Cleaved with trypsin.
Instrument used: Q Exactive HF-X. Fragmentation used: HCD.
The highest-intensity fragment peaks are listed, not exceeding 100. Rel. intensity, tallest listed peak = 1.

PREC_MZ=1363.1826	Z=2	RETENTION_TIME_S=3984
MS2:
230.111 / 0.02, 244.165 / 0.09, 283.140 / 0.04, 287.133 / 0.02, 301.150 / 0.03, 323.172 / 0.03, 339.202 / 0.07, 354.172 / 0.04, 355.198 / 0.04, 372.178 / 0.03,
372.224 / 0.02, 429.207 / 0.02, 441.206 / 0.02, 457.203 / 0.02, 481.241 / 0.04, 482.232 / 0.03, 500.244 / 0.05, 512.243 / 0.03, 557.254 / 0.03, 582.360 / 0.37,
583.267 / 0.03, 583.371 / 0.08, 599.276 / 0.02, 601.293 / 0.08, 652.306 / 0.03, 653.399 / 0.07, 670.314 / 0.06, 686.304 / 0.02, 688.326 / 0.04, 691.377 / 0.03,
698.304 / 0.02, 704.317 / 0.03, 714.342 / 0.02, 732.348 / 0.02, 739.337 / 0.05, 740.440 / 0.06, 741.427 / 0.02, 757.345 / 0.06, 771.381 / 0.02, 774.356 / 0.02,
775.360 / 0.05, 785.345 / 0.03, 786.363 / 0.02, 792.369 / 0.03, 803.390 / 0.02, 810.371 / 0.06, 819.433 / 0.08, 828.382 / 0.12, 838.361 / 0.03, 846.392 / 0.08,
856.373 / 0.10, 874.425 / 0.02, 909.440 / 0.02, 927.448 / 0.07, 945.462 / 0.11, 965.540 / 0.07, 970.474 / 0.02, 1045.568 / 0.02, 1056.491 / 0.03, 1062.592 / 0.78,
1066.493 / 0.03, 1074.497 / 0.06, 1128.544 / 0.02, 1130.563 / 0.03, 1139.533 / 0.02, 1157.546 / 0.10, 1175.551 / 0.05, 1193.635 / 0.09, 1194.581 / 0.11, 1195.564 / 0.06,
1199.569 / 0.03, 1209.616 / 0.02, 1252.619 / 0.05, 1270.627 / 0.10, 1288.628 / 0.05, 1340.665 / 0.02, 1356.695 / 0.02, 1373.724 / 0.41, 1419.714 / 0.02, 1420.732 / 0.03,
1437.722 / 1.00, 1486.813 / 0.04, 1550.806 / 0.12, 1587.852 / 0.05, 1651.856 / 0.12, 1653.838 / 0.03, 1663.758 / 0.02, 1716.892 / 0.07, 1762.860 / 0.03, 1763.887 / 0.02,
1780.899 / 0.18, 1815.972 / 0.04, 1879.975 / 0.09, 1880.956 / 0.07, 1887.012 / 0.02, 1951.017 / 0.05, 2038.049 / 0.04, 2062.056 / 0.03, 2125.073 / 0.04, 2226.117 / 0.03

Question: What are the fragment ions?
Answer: 244.165 y2, 372.224 y3, 582.360 y5, 653.399 y6, 965.540 y9, 1062.592 y10, 1193.635 y11, 1340.665 y12, 1437.722 y13, 1550.806 y14, 1651.856 y15, 1780.899 y16, 1879.975 y17, 1951.017 y18, 2038.049 y19, 2125.073 y20, 2226.117 y21, 301.150 b4, 500.244 b6, 601.293 b7, 688.326 b8, 775.360 b9, 846.392 b10, 945.462 b11, 1074.497 b12, 1175.551 b13, 1288.628 b14, 1663.758 b17, 355.198 y3-17, 1045.568 y10-17, 1373.724 y13-64, 1419.714 y13-18, 1486.813 y14-64, 1587.852 y15-64, 1716.892 y16-64, 1763.887 y16-17, 1815.972 y17-64, 1887.012 y18-64, 283.140 b4-18, 354.172 b5-18, 482.232 b6-18, 670.314 b8-18, 757.345 b9-18, 828.382 b10-18, 927.448 b11-18, 1056.491 b12-18, 1157.546 b13-18, 1270.627 b14-18, 230.111 internal QT, 287.133 internal SAQ, 323.172 internal PPQ, 339.202 internal PIQ, 481.241 internal PPQSA, 698.304 internal PM(+15.99)MPPQ

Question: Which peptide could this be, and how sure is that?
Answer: AAASAQTSSAVETLPM(+15.99)MPPQSAPIQPK, 0.85; AAASAQTSSAVETLPMM(+15.99)PPQSAPIQPK, 0.15

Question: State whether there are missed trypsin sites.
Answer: The peptide contains none.

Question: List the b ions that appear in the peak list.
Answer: b4, b6, b7, b8, b9, b10, b11, b12, b13, b14 and b17.

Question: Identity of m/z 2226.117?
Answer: m/z 2226.117 is identified as y21, representing the last 21 residues (TSSAVETLPMMPPQSAPIQPK), charge 1+.